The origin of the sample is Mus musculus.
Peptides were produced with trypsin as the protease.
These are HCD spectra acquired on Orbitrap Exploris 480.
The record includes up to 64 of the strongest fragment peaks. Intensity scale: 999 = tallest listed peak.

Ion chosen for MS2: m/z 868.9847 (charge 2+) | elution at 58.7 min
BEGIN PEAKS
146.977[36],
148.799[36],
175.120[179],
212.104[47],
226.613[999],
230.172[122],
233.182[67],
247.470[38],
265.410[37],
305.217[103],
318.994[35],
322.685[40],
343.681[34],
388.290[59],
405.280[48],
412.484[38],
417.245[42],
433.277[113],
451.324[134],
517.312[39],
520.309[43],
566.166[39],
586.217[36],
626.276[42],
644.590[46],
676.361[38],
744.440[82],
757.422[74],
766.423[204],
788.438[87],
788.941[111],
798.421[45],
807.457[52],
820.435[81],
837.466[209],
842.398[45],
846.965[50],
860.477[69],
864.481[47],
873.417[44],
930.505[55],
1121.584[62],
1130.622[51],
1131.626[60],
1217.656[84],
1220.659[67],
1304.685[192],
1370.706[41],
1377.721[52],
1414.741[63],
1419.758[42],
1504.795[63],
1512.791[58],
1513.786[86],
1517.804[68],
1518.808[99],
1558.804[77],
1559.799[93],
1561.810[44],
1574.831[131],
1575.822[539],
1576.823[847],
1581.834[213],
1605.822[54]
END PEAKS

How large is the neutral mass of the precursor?
That works out to 1735.955 Da: (m/z − 1.00728) × 2.

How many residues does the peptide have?
Number of residues: 13.

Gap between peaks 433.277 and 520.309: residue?
The spacing comes out at 87.032. That corresponds to serine (S), residue mass 87.032.

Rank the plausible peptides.
(tmtpro)-QSSSLGEQVQTLR
Match probability: 0.99

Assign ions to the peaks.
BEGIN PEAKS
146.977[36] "?",
148.799[36] "?",
175.120[179] "y1",
212.104[47] "?",
226.613[999] "?",
230.172[122] "?",
233.182[67] "?",
247.470[38] "?",
265.410[37] "?",
305.217[103] "intact tag",
318.994[35] "?",
322.685[40] "?",
343.681[34] "?",
388.290[59] "?",
405.280[48] "a1",
412.484[38] "?",
417.245[42] "?",
433.277[113] "b1",
451.324[134] "?",
517.312[39] "y4",
520.309[43] "b2",
566.166[39] "?",
586.217[36] "?",
626.276[42] "?",
644.590[46] "?",
676.361[38] "b4-H2O",
744.440[82] "y6",
757.422[74] "?",
766.423[204] "?",
788.438[87] "?",
788.941[111] "?",
798.421[45] "?",
807.457[52] "b5",
820.435[81] "?",
837.466[209] "?",
842.398[45] "?",
846.965[50] "?",
860.477[69] "?",
864.481[47] "b6",
873.417[44] "?",
930.505[55] "y8",
1121.584[62] "b8",
1130.622[51] "y10",
1131.626[60] "y10+i",
1217.656[84] "y11",
1220.659[67] "b9",
1304.685[192] "y12",
1370.706[41] "?",
1377.721[52] "?",
1414.741[63] "?",
1419.758[42] "?",
1504.795[63] "?",
1512.791[58] "?",
1513.786[86] "?",
1517.804[68] "?",
1518.808[99] "?",
1558.804[77] "?",
1559.799[93] "?",
1561.810[44] "?",
1574.831[131] "?",
1575.822[539] "?",
1576.823[847] "?",
1581.834[213] "?",
1605.822[54] "?"
END PEAKS

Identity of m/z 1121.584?
m/z 1121.584 is assigned as b8, that is, the first 8 residues (QSSSLGEQ), charge 1+.

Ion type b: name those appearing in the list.
b1, b2, b5, b6, b8 and b9.